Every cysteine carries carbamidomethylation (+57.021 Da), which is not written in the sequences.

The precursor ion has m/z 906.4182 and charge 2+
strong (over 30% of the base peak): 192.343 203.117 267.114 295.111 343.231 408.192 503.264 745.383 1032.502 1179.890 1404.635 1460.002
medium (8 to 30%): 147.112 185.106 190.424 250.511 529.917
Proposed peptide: M[+15.9949]FLENETWELCPVK
Confidence in the match: 99%
Molecular formula: C81H122N18O25S2; Intensity explained: 67%; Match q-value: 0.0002; Protein: Syndetin (VPS50, Q96JG6); Species: Homo sapiens; Stretches of unproven order: M1-F2, E4-E6, T7-W8, E9-L10, P12-V13
Annotation: 147.112 is y1, 343.231 is y3, 503.264 is y4, 745.383 is y6, 1032.502 is y8, 1404.635 is y11, 295.111 is b2, 408.192 is b3, 267.114 is a2

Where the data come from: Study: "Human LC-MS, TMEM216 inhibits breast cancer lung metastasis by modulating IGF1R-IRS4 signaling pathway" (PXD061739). The sample was obtained from Homo sapiens. The sample: strain: 293FT; material: cells; genotype: Flag-TMEM216 expression; treatment: Flag pull-down, bait TMEM216; extract: anti-Flag affinity eluate, SDS-PAGE gel band. The proteins were cleaved with trypsin. Instrument = Q Exactive; fragmentation = HCD.